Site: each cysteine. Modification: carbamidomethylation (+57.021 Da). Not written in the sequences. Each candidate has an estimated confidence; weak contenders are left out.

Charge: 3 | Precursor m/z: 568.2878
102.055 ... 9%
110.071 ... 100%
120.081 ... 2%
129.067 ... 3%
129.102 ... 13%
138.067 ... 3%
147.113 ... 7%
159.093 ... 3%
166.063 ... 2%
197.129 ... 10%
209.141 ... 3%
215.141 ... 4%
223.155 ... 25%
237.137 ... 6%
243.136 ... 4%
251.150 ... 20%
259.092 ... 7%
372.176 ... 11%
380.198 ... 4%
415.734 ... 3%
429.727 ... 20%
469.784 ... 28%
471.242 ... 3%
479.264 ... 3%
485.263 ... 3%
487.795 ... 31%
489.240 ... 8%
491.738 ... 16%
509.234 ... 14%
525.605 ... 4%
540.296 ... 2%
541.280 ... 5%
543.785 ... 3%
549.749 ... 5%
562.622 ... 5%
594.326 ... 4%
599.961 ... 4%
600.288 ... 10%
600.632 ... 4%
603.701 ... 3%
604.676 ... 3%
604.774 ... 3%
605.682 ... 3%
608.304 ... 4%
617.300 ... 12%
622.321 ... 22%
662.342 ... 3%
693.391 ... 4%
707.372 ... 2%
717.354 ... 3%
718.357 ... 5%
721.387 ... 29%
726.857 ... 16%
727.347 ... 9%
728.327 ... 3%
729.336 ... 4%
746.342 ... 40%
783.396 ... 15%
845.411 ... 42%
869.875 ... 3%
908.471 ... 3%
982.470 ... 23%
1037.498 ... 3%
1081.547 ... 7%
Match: HLEEIVHVEQGREQ, very strong
Modified residues: none
Elemental formula: C72H115N23O25
Mass error: -1.1 ppm
Matched intensity: 73%
Organism: Homo sapiens
Measured neutral mass: 1701.842 Da
Fragment assignments: {"489.24": "y(4)", "617.30": "y(5)", "746.34": "y(6)", "845.41": "y(7)", "982.47": "y(8)", "491.74": "y(8)(2+)", "1081.55": "y(9)", "541.28": "y(9)(2+)", "662.34": "y(11)(2+)", "726.86": "y(12)(2+)", "783.40": "y(13)(2+)", "251.15": "b(2)", "380.20": "b(3)", "509.23": "b(4)", "622.32": "b(5)", "721.39": "b(6)", "429.73": "b(7)(2+)", "479.26": "b(8)(2+)", "543.79": "b(9)(2+)", "129.07": "y(1)-H2O", "259.09": "y(2)-NH3", "728.33": "y(6)-H2O", "223.16": "a(2)", "594.33": "a(5)", "693.39": "a(6)", "209.14": "int. VH-CO", "215.14": "int. LE-CO", "237.14": "int. VH", "243.14": "int. LE", "372.18": "int. LEE", "471.24": "int. EEIV", "485.26": "int. LEEI", "102.06": "Imm-E", "110.07": "Imm-H"}

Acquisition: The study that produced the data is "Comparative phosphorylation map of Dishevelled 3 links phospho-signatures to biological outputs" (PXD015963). Organism of origin: Homo sapiens. The study maps phosphorylation of human DVL3 induced by eight kinases (CK1ε, NEK2, PLK1, CK2α, RIPK4, PKCδ, TTBK2, Aurora A) to link phospho-signatures to function. FLAG-DVL3 was overexpressed in HEK293T cells alone (two controls per experiment) or with one kinase in three independent experiments. Immunoprecipitated DVL3 was analysed both unenriched (site occupancy) and after TiO2 phosphopeptide enrichment. Conditions of this sample: strain: HEK293T; material: cells, anti-FLAG immunoprecipitate (DVL3 gel band); genotype: FLAG-DVL3 overexpression; treatment: Aurora A co-expression; extract: TiO2 phosphopeptide enrichment. Protease for the digest: trypsin. The measurements used LTQ Orbitrap Elite as the mass spectrometer and HCD for fragmentation.